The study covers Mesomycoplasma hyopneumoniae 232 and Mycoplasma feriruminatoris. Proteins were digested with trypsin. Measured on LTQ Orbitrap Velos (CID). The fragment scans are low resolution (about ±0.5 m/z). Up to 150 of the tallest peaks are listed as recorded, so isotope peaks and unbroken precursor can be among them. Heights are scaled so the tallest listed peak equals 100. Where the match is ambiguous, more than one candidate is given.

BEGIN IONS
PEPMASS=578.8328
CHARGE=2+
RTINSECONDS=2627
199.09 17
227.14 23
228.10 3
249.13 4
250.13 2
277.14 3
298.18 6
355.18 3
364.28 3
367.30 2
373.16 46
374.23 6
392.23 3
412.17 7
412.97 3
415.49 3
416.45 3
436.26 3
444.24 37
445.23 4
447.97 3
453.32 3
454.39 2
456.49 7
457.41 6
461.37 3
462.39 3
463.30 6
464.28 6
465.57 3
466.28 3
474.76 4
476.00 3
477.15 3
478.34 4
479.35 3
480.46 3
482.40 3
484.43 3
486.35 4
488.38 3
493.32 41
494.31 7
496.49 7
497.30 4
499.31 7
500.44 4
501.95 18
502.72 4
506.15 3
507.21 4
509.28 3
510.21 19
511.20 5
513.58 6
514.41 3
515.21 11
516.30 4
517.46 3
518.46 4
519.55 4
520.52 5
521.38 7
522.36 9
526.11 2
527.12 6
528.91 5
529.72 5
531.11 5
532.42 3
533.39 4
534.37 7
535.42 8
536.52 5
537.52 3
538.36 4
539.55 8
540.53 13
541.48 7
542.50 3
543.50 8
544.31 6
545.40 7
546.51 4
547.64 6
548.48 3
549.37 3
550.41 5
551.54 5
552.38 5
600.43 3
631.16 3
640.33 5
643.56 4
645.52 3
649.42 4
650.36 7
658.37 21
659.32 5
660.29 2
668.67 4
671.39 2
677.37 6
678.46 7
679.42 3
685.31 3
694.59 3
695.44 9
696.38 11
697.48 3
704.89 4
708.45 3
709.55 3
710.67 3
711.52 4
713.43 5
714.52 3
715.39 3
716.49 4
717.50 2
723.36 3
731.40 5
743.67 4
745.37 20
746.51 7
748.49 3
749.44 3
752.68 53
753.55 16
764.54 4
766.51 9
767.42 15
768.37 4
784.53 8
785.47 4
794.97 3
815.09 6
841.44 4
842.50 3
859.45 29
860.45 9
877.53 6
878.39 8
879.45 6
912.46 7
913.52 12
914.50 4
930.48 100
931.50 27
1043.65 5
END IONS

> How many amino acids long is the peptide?
Length: 11 residues.

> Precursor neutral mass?
(m/z − 1.00728) × 2 = 1155.651 Da.

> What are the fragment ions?
930.48	y9
373.16	y3
444.24	y4
859.45	y8
931.50	y9 iso1
227.14	b2
658.37	y6
745.37	y7
199.09	a2
767.42	b8-NH3
913.52	y9-NH3
696.38	b7-NH3
766.51	b8-H2O
522.36	y10++
695.44	b7-H2O
860.45	y8 iso1
784.53	b8
912.46	y9-H2O
412.17	b4
499.31	b5
746.51	y7 iso1
298.18	b3
374.23	y3 iso1
713.43	b7
640.33	y6-H2O
659.32	y6 iso1
841.44	y8-H2O
914.50	y9-NH3 iso1
768.37	b8-NH3 iso1
445.23	y4 iso1
785.47	b8 iso1
714.52	b7 iso1
697.48	b7-NH3 iso1

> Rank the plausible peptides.
LLANSTIAPEK (almost certain, 99%)

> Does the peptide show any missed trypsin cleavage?
No missed sites.

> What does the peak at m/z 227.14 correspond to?
Identity of m/z 227.14: b2 - the first 2 residues (LL), charge 1+.